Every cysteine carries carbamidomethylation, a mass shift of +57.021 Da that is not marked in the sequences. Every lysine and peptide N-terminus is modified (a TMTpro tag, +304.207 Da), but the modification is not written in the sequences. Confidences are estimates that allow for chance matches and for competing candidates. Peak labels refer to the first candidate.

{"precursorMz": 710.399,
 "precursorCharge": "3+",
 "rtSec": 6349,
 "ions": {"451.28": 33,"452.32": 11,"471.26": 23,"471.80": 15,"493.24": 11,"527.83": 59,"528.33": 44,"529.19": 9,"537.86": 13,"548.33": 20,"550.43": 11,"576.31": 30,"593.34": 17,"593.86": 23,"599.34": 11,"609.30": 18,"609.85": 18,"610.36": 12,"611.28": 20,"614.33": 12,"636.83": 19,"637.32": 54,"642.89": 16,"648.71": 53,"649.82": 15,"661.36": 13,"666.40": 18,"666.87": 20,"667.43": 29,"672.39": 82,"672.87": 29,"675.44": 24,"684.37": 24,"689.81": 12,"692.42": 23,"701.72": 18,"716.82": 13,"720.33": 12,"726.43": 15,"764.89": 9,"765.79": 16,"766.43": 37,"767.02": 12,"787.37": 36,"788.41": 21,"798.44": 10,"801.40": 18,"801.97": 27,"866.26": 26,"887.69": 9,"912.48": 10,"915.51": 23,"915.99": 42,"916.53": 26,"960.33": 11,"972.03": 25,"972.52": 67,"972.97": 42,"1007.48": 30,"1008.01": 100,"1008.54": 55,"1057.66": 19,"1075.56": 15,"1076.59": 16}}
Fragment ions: 528.33 [y(5)] | 599.34 [y(6)] | 912.48 [y(9)] | 1075.56 [y(10)] | 576.31 [b(3)] | 787.37 [b(5)] | 609.30 [b(9)(2+)] | 666.87 [b(10)(2+)] | 766.43 [b(12)(2+)] | 801.40 [b(13)(2+)] | 915.99 [b(15)(2+)] | 972.52 [b(16)(2+)] | 1008.01 [b(17)(2+)] | 548.33 [a(3)] | 529.19 [y(5) isotope] | 788.41 [b(5) isotope]
ID: AVTPNPGLYDVVAEVIAP
How sure: 90%
Other contenders: none close
Chemical formula: C92[13C]7H158N20[15N]2O29 | Monoisotopic mass: 2128.1741 Da | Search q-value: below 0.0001 | Source protein: Monooxygenase (KY5_3504, A0A291QA68) | Protein positions: 101-118 | Taxon: Streptomyces formicae | Order not fixed by the main ion series: A1-T3, P4-N5, P6-L8, E14-V15

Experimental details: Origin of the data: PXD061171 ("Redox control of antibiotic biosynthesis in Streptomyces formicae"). The sample was obtained from Streptomyces formicae. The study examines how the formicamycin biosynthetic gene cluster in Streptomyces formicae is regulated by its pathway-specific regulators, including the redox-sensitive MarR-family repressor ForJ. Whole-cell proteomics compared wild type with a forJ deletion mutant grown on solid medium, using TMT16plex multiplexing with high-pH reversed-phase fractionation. The sample: material: whole-cell biomass; medium: SFM agar; time: 5 days growth. Protein cleavage by trypsin. Fragmentation by CID; spectra measured on Orbitrap Eclipse. Expect fragment mass errors of up to 0.5 m/z.